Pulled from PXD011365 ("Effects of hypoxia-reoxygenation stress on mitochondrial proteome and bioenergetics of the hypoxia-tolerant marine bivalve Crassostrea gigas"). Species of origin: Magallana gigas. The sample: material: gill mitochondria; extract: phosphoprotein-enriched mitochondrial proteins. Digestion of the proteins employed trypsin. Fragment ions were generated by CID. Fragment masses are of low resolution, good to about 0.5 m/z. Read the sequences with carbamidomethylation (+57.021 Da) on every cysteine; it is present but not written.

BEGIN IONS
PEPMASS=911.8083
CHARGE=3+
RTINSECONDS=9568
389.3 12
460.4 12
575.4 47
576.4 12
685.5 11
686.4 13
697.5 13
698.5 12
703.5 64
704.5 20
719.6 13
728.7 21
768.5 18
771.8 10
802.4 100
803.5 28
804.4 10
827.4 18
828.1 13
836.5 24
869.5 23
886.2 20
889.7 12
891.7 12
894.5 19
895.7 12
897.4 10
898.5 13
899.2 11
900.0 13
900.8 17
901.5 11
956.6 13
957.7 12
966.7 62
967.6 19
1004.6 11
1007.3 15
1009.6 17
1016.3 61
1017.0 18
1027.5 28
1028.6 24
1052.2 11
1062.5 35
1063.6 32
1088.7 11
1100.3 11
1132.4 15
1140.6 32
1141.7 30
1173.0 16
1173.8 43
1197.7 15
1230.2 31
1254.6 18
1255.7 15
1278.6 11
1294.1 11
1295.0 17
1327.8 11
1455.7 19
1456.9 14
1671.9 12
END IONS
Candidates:
1) ILLLDEATSALDAESEFLVQDALEK, 99%
Calculated mass: 2732.4008 Da; Precursor mass error: +0.8 ppm; Matched intensity: 59%; Bond coverage: 17 of 24; Precursor neutral mass: 2732.403 Da
Fragment assignments: {"y7+": 802.4, "y6+": 703.5, "b18++": 966.7, "b19++": 1016.3, "y5+": 575.4, "y9+": 1062.5, "b11+": 1140.6, "b10+": 1027.5, "y7+ isotope": 803.5, "b16++": 836.5, "b8+": 869.5, "b14++": 728.7, "b14+": 1455.7, "b7+": 768.5, "y23++": 1254.6, "b16-H2O++": 827.4, "b10-H2O+": 1009.6, "b22++": 1173.0, "y22++": 1197.7, "b14-H2O++": 719.6, "b6+": 697.5, "y8-NH3+": 898.5, "b9+": 956.6, "b16+": 1671.9, "y5+ isotope": 576.4, "y3+": 389.3, "y16++": 889.7, "y4+": 460.4, "b24++": 1294.1, "y11+": 1278.6, "b15++": 771.8}